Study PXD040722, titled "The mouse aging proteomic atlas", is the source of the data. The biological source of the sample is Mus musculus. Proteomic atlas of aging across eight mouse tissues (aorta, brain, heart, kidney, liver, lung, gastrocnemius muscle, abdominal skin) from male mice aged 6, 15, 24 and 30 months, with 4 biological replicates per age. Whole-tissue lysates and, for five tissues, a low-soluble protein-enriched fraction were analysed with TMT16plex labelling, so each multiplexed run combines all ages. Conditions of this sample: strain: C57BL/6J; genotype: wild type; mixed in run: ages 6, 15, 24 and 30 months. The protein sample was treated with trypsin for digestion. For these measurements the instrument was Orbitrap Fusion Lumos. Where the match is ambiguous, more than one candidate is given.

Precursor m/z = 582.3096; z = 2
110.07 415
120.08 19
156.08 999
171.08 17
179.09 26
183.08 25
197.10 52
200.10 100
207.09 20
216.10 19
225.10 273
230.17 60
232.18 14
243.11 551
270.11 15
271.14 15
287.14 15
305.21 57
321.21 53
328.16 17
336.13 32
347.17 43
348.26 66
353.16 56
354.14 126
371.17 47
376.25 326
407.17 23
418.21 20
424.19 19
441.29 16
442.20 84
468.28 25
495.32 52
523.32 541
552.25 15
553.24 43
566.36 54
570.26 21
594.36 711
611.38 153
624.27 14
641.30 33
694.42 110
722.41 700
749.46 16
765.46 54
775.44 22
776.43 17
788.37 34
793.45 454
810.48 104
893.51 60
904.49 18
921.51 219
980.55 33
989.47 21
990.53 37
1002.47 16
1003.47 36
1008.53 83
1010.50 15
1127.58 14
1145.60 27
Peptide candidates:
1. (+304.21)-AFAQAQSH, confident
Chemical formula: C45[13C]7H79N13[15N]2O15 | Calculated mass: 1162.6056 Da | Precursor error: -0.8 ppm | Bond coverage: 7 of 7 | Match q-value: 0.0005 | Protein: Pregnancy zone protein (Pzp, Q61838) | Residues: 1061-1068 | Protein's organism: Mus musculus | Residues the ladder does not order: none
Assigned peaks: 110.07 = Imm-H, 120.08 = Imm-F, 156.08 = y1, 200.10 = int AQ, 216.10 = int QS, 225.10 = y2-H2O, 243.11 = y2, 271.14 = int AQA, 287.14 = int AQS, 305.21 = intact tag, 328.16 = int QAQ, 347.17 = int FAQ, 348.26 = a1, 353.16 = y3-H2O, 354.14 = y3-NH3, 371.17 = y3, 376.25 = b1, 418.21 = int FAQA, 424.19 = y4-H2O, 442.20 = y4, 495.32 = a2, 523.32 = b2, 552.25 = y5-H2O, 553.24 = y5-NH3, 566.36 = a3, 570.26 = y5, 594.36 = b3, 624.27 = y6-NH3, 641.30 = y6, 694.42 = a4, 722.41 = b4, 765.46 = a5, 775.44 = b5-H2O, 776.43 = b5-NH3, 788.37 = y7, 793.45 = b5, 893.51 = a6, 904.49 = b6-NH3, 921.51 = b6, 990.53 = b7-H2O